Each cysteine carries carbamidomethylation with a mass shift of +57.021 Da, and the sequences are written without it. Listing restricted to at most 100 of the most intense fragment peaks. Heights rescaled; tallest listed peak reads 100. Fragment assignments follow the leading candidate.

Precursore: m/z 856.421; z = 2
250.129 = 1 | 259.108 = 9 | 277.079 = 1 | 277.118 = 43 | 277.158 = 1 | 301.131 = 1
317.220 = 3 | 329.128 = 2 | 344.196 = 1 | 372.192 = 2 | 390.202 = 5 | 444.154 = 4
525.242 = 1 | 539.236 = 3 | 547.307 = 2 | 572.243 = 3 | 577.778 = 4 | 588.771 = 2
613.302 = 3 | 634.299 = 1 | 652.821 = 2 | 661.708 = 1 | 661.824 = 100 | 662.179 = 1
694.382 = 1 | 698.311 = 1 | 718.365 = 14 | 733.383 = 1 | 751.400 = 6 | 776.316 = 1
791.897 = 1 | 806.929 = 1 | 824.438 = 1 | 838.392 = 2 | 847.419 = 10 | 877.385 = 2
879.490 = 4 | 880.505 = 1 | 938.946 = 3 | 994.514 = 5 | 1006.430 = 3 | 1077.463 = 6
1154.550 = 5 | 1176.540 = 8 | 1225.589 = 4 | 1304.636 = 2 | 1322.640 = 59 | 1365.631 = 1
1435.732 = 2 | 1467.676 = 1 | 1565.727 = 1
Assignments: 317.220 y3 +AVK; 547.307 y5 +TE; 694.382 y6 +F; 751.400 y7 +G; 879.490 y8 +K; 994.514 y9 +D; 1154.550 y10 +C; 577.778 y10²⁺; 1225.589 y11 +A; 613.302 y11²⁺; 1322.640 y12 +P; 661.824 y12²⁺; 1435.732 y13 +I; 718.365 y13²⁺; 791.897 y14²⁺ +F; 277.118 b2 +EF; 390.202 b3 +I; 698.311 b12²⁺; 1565.727 b14 +AV; 733.383 y7-H2O; 1304.636 y12-H2O; 652.821 y12-H2O²⁺; 259.108 b2-H2O; 372.192 b3-H2O; 847.419 precursor-H2O²⁺; 329.128 internal-PAC; 444.154 internal-PACD
Call: EFIPACDKGFTEAVK
ID confidence: 0.99
Alternatives: none
Mods: only the fixed ones
Intensity explained: 86%
Cleavages seen: 12 of 14
From protein: Elongation factor G 1 (fusA1, Q1D9P5)
Residues: 538-552

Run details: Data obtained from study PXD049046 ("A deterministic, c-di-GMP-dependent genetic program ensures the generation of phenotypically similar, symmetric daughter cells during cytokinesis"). The sample was taken from Myxococcus xanthus. The sample: material: cells; treatment: biotin 100 µM and cephalexin 35 µg/ml; time: 4 h; medium: 1% CTT liquid medium; extract: streptavidin enrichment of biotinylated proteins, on-bead tryptic digest. The sample was digested using trypsin. Instrument: Orbitrap Exploris 480 (fragmentation by HCD).